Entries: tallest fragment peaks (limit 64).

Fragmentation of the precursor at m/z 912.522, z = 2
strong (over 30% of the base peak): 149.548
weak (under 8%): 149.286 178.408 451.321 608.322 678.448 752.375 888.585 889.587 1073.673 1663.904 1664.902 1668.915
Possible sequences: {"(+304.21)-TSDGSPSPLGGIK(+304.21)": "90%"}
Modifications: a TMTpro tag on the N-terminus and a TMTpro tag on K13; Molecular formula: C67[13C]14H136N16[15N]4O26; Monoisotopic mass: 1823.0286 Da; Bond coverage: 5 of 12; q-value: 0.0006; Protein: 5'-3' exoribonuclease 2 (XRN2, Q9H0D6); Position in protein: 481-493; Protein's organism: Homo sapiens; Observed mass: 1823.029 Da; Termini: one end was not made by the enzyme; Residues whose order the peaks leave open: T1-D3, G4-S5, P6-S7, P8-L9, G10-I12
Marked peaks: 451.321 y1; 608.322 b3; 678.448 y4; 752.375 b5; 888.585 y6

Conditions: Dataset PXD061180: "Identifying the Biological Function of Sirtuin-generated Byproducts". Organism of origin: Homo sapiens. Experimental condition: strain: HCT116; material: cell lysate; extract: soluble fraction after 48-58 °C heat gradient; multiplexed treatments: water control, O-acetyl-ADP-ribose, ADP-ribose, nicotinamide, NAD, AMP (1 mM each). The enzyme used for digestion was trypsin. Fragmentation by HCD; spectra measured on Orbitrap Fusion Lumos.